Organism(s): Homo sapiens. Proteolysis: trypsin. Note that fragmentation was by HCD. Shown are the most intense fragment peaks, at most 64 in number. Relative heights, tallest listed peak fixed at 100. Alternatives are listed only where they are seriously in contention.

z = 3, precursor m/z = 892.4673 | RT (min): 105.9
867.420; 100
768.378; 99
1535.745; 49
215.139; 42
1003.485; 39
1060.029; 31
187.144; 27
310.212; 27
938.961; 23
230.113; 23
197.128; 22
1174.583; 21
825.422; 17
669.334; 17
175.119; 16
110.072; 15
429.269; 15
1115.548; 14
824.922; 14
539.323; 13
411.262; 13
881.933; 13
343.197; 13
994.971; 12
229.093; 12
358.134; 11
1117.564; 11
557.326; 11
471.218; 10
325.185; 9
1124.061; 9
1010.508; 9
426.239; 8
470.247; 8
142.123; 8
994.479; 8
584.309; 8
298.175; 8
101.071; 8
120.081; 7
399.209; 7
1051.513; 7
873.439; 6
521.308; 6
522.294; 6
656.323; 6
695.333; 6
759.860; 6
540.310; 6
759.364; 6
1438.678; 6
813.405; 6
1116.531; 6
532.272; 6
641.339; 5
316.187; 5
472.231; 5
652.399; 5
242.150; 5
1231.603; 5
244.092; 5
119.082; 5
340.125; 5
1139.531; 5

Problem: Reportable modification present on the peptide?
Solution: None.

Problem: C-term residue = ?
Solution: R = arginine.

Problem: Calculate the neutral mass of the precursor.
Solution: Neutral mass: 2674.380 Da; formula: (m/z − 1.00728) × 3.

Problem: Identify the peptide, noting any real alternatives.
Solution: LTITQLENNIPSSFLHPNWASHR [90%]

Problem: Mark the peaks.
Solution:
  867.420 y7
  768.378 y13++
  1535.745 y13
  215.139 b2
  1003.485 y17++
  1060.029 y18++
  187.144 a2
  310.212 b3-H2O
  938.961 y16++
  230.113 int. TQ
  197.128 b2-H2O
  1174.583 y20++
  825.422 y14++ isotope
  669.334 int. PSSFLH
  175.119 y1
  110.072 imm. H
  429.269 b4
  1115.548 y19-NH3++
  824.922 y14++
  539.323 b5-H2O
  411.262 b4-H2O
  881.933 y15++
  343.197 int. ITQ
  994.971 y17-NH3++
  229.093 int. NN
  358.134 int. ENN
  1117.564 y9
  557.326 b5
  471.218 int. LENN
  325.185 int. NIP
  1124.061 y19++
  1010.508 b9-NH3
  470.247 y4
  994.479 y17-H2O++
  298.175 int. IPS
  101.071 imm. Q
  120.081 imm. F
  399.209 y3
  1051.513 y18-NH3++
  656.323 y5
  759.860 y13-NH3++
  759.364 y13-H2O++
  532.272 int. PSSFL
  316.187 int. TIT
  652.399 b6-H2O
  242.150 int. QL
  244.092 int. EN
  340.125 int. ENN-H2O

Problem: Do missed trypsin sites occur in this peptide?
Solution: No, none.